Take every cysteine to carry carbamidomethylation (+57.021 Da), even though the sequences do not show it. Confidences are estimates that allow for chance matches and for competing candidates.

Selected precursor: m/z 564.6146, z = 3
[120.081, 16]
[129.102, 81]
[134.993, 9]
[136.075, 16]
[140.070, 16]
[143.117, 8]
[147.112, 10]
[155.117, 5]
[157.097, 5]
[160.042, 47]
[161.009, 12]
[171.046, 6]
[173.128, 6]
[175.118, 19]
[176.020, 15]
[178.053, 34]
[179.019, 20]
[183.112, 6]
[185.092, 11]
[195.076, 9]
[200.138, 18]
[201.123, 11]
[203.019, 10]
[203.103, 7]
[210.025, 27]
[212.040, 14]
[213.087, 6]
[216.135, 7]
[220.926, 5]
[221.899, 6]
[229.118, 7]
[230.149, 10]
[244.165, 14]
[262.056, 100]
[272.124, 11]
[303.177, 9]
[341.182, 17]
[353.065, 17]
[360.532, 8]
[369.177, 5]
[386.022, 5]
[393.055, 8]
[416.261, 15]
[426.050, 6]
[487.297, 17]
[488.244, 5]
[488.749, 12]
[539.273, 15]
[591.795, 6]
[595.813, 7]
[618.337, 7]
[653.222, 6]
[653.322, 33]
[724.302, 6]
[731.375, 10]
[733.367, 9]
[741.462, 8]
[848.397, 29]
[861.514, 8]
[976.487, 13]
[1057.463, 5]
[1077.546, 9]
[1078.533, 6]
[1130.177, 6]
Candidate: ETGVDLTKDN[+0.9840]MALQR
Certainty: 99%
Alternatives: -
Molecular formula: C69H118N20O27S
Error: +1.4 ppm
Backbone bonds with an ion: 12 of 14
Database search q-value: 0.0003
Precursor neutral mass: 1690.822 Da
Explained peaks: y(1) (175.118), a(2) (203.103), b(2)-H2O (213.087), GVD internal (272.124), y(2) (303.177), b(4)-H2O (369.177), y(3) (416.261), y(4) (487.297), y(8)^2+ (488.749), y(9)^2+ (539.273), y(10)^2+ (595.813), y(5) (618.337), y(11)^2+ (653.322), y(13)^2+ (731.375), y(6) (733.367), y(7) (848.397), y(8) (976.487), b(10)-NH3 (1057.463), y(9) (1077.546)

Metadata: The study's record names Homo sapiens and Mus musculus. The peptides come from proteins digested with trypsin. Tandem mass spectra were obtained on Q Exactive.